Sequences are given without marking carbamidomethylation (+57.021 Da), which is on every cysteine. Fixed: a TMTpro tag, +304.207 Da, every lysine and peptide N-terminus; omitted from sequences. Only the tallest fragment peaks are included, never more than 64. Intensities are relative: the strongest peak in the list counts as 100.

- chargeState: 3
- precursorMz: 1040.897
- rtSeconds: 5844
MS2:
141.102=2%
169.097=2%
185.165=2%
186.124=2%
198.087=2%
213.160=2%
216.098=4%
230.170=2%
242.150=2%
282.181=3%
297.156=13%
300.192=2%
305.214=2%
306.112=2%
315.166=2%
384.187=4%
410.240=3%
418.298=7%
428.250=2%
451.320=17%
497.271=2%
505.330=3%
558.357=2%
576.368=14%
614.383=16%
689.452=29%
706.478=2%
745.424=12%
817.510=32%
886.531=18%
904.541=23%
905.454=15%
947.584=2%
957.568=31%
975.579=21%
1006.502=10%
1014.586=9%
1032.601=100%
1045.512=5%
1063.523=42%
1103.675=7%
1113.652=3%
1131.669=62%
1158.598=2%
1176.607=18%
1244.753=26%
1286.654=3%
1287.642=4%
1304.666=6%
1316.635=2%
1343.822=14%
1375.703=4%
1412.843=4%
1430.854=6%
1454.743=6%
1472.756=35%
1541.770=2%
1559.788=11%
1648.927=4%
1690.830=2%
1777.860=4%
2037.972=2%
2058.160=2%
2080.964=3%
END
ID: ISALQSAGVIVSMSPAQLGTCMYK
Chance of being right: 0.99
Not ruled out: none
Calculated mass: 3119.6678 Da
Bond coverage: 23 of 23
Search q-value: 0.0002
Precursor neutral mass: 3119.669 Da
Peak assignments:
mz,ion
141.102,int(PA-CO)
169.097,int(PA)
185.165,int(VI-CO)
198.087,int(QS-H2O)
213.160,int(VI)
216.098,int(QS)
242.150,int(LQ)
282.181,int(IVS-H2O)
297.156,int(PAQ)
300.192,int(IVS)
305.214,whole tag
306.112,int(SMS)
315.166,int(SAGV)
384.187,int(SPAQ)
410.240,int(PAQL)
418.298,b1
451.320,y1
505.330,b2
558.357,b3-H2O
576.368,b3
614.383,y2
689.452,b4
745.424,y3
817.510,b5
886.531,b6-H2O
904.541,b6
905.454,y4
947.584,a7
957.568,b7-H2O
975.579,b7
1006.502,y5
1014.586,b8-H2O
1032.601,b8
1045.512,y6-H2O
1063.523,y6
1103.675,a9
1113.652,b9-H2O
1131.669,b9
1158.598,y7-H2O
1176.607,y7
1244.753,b10
1286.654,y8-H2O
1287.642,y8-NH3
1304.666,y8
1343.822,b11
1375.703,y9
1412.843,b12-H2O
1430.854,b12
1454.743,y10-H2O
1472.756,y10
1541.770,y11-H2O
1559.788,y11
1648.927,b14
1690.830,y12
1777.860,y13
2058.160,b18

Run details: The sample was taken from Rattus norvegicus. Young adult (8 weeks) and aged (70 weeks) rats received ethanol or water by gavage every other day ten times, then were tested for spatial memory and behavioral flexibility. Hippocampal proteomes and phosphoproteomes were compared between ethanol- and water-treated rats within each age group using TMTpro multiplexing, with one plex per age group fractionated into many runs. For digestion, trypsin was used. Mass spectrometer used: Q Exactive HF.